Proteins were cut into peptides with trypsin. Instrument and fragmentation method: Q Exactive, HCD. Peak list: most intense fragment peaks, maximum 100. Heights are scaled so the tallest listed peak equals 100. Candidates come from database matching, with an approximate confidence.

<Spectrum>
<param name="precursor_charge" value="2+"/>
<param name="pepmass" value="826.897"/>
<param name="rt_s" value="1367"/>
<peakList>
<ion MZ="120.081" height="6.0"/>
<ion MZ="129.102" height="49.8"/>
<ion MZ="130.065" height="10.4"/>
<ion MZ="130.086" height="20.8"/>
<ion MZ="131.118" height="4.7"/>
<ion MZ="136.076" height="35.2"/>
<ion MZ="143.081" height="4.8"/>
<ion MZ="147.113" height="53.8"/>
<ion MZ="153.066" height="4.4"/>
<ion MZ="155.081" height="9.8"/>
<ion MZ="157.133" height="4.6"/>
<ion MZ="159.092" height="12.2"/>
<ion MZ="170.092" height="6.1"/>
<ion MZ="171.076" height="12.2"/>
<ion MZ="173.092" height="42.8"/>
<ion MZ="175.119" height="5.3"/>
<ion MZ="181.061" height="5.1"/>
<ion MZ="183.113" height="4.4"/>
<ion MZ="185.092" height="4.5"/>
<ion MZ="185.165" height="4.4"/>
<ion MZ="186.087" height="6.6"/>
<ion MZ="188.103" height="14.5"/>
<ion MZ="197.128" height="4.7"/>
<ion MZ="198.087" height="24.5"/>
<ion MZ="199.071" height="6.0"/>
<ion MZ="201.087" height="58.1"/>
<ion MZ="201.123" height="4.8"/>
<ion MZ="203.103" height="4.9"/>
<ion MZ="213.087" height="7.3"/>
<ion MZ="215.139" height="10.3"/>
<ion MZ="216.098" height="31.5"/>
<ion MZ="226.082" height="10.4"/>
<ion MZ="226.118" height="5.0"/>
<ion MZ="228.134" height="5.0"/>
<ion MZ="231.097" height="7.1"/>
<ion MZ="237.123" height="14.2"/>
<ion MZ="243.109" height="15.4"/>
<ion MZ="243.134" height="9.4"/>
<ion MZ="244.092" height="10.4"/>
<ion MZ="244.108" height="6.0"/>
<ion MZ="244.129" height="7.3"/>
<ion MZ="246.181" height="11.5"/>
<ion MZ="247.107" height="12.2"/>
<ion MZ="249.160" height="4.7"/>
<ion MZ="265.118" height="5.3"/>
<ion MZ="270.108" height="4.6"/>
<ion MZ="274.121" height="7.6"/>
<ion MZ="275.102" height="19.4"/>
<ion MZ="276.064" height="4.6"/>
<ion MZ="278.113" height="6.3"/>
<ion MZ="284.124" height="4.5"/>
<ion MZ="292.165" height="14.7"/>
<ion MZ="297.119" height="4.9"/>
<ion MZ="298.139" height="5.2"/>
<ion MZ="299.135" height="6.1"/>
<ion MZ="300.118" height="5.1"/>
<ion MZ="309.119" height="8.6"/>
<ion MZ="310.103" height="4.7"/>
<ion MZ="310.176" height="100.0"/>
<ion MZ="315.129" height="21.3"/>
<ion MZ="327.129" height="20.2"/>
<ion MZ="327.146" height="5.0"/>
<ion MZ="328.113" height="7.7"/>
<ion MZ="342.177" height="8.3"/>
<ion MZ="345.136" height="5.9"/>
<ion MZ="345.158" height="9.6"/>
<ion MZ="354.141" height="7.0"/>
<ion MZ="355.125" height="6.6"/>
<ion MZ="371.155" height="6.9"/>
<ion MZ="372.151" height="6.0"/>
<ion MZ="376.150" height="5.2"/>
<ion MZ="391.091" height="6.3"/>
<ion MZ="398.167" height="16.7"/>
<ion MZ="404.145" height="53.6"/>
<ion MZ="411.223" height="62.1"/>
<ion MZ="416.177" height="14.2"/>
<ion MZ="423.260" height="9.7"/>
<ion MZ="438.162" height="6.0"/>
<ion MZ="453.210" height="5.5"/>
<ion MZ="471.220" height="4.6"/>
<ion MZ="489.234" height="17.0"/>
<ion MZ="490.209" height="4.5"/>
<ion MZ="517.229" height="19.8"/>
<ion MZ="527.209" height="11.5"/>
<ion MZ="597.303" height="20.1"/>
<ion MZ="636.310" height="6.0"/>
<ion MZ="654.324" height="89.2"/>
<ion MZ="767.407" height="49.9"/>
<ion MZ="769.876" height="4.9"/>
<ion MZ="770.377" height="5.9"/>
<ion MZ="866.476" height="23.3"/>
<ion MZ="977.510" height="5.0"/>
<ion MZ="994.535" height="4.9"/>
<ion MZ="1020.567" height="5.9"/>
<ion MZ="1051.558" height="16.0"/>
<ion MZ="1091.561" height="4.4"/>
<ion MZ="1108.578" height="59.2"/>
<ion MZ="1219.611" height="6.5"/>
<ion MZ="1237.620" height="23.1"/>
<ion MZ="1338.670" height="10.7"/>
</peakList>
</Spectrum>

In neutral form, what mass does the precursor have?
That works out to 1651.779 Da: (m/z − 1.00728) × 2.

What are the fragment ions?
y1+ +K = 147.113; y2+ +Y = 310.176; y3+ +T = 411.223; y4+ +W = 597.303; y5+ +G = 654.324; y6+ +I = 767.407; y7+ +V = 866.476; y8+ +Q = 994.535; y9+ +G = 1051.558; y10+ +G = 1108.578; y11+ +E = 1237.620; y12+ +T = 1338.670; b2+ +AE = 201.087; b3+ +N = 315.129; b4+ +T = 416.177; y1-H2O+ = 129.102; y1-NH3+ = 130.086; y2-H2O+ = 292.165; y5-H2O+ = 636.310; y8-NH3+ = 977.510; y10-NH3+ = 1091.561; y11-H2O+ = 1219.611; b3-H2O+ = 297.119; b4-H2O+ = 398.167; b5-H2O+ = 527.209; a2+ = 173.092; internal GQ = 186.087; internal NT-CO = 188.103; internal NT-H2O = 198.087; internal TE-CO = 203.103; internal TE-H2O = 213.087; internal NT = 216.098; internal EN-H2O = 226.082; internal QV = 228.134; internal TE = 231.097; internal TY-CO = 237.123; internal GGQ = 243.109; internal EN = 244.092; internal GW = 244.108; internal TY-H2O = 247.107; internal TY = 265.118; internal GWT-H2O = 327.146; internal GGQV = 342.177; internal GWT = 345.158; internal EGGQ = 372.151; Imm-Y = 136.076; Imm-W = 159.092

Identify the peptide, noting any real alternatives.
AENTEGGQVIGWTYK, high, 99%

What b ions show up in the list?
b2, b3 and b4.